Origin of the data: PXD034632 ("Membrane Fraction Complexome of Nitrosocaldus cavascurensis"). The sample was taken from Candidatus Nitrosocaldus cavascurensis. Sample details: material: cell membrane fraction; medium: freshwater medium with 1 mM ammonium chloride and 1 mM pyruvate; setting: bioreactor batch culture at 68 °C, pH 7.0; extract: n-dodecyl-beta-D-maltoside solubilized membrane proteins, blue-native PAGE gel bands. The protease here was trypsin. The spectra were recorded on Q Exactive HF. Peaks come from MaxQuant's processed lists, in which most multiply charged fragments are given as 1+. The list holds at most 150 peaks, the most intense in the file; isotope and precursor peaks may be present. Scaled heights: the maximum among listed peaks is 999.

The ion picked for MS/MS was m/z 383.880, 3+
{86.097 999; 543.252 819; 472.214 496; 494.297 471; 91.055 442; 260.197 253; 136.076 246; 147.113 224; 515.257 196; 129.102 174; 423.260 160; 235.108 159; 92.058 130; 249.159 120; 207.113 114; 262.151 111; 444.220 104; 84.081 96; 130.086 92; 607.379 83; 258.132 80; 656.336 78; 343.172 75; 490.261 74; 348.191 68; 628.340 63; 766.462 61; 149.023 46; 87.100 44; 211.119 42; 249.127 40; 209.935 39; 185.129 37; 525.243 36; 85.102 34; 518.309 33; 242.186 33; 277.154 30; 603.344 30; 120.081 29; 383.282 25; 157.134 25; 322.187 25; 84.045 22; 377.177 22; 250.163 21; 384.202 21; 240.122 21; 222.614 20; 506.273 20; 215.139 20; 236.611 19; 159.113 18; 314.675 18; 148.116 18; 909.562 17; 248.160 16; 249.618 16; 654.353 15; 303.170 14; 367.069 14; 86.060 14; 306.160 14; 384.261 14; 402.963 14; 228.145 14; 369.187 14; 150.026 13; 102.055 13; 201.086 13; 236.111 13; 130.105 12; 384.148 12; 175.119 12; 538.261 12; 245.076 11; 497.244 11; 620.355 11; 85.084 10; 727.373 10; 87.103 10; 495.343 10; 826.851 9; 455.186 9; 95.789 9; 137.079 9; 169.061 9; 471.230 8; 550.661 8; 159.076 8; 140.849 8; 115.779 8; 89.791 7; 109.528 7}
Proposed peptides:
- ARDEAIAYLK [0.99]
PTMs: none | Monoisotopic mass: 1148.6190 Da | Backbone bonds with an ion: 8 of 9 | Protein match: DUF1512 domain-containing protein (NCAV_1076, A0A2K5ARH6) | Protein positions: 87-96 | Organism: Candidatus Nitrosocaldus | Precursor neutral mass: 1148.618 Da | Residues whose order the peaks leave open: A1-R2
Assigned peaks: 84.045 -> imm. E-H2O | 84.081 -> imm. K-NH3 | 85.084 -> imm. K-NH3 isotope | 86.097 -> imm. L/I | 87.100 -> imm. L/I isotope | 102.055 -> imm. E | 129.102 -> y1-H2O | 130.086 -> y1-NH3 | 130.105 -> y1-H2O isotope | 136.076 -> imm. Y | 137.079 -> imm. Y isotope | 147.113 -> y1 | 148.116 -> y1 isotope | 157.134 -> int AI-CO | 185.129 -> int AI | 201.086 -> int EA | 207.113 -> int AY-CO | 211.119 -> b2-NH3 | 228.145 -> b2 | 235.108 -> int AY | 236.111 -> int AY isotope | 236.611 -> b4^2 | 242.186 -> y2-H2O | 245.076 -> int DE | 249.159 -> int YL-CO | 250.163 -> int YL-CO isotope | 260.197 -> y2 | 277.154 -> int YL | 343.172 -> b3 | 348.191 -> int IAY | 423.260 -> y3 | 444.220 -> a4 | 455.186 -> b4-NH3 | 472.214 -> b4 | 494.297 -> y4 | 515.257 -> a5 | 525.243 -> b5-H2O | 543.252 -> b5 | 607.379 -> y5 | 628.340 -> a6 | 656.336 -> b6 | 727.373 -> b7